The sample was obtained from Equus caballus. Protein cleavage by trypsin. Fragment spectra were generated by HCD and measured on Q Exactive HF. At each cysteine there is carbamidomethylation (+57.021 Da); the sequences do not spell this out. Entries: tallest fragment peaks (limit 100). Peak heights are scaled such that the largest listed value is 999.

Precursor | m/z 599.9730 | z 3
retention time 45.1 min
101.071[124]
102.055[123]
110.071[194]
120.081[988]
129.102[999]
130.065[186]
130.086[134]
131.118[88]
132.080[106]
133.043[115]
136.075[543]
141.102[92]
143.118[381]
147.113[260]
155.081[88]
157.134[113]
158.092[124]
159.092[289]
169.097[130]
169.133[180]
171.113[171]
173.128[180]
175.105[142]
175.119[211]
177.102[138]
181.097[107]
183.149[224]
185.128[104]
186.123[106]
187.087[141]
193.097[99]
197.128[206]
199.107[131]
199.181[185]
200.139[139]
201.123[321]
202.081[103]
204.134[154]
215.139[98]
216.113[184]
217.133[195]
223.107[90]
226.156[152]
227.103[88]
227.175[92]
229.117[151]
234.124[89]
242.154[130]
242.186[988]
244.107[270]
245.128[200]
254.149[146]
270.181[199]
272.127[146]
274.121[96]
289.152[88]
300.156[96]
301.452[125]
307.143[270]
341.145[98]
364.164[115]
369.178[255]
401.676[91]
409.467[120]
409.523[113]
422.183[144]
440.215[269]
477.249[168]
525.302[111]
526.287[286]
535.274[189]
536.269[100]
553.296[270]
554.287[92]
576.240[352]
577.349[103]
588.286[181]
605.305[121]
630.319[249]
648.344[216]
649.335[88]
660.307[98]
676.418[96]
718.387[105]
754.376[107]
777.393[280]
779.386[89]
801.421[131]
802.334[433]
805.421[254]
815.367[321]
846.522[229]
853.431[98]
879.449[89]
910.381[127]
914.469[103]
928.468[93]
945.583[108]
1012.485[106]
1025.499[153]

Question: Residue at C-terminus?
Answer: Lysine, symbol K.

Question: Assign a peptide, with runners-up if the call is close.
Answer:
1) GWAPTFIGYSLQGLCK (99%)

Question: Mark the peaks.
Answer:
129.102 → y1-18
120.081 → imm(F)
136.075 → imm(Y)
159.092 → imm(W)
244.107 → b2
307.143 → y2
147.113 → y1
805.421 → y7
216.113 → a2
588.286 → y5-17
477.249 → y4
1025.499 → y9
130.086 → y1-17
101.071 → imm(Q)
605.305 → y5
133.043 → imm(C(cam))
718.387 → y6
660.307 → b6

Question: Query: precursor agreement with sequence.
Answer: The expected m/z is 599.9713, making the error +2.9 ppm.

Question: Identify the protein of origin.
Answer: Solute carrier family 25 member 3 (SLC25A3, F7D0U2), residues 166 to 181; it is shared, with other genes numbering 1.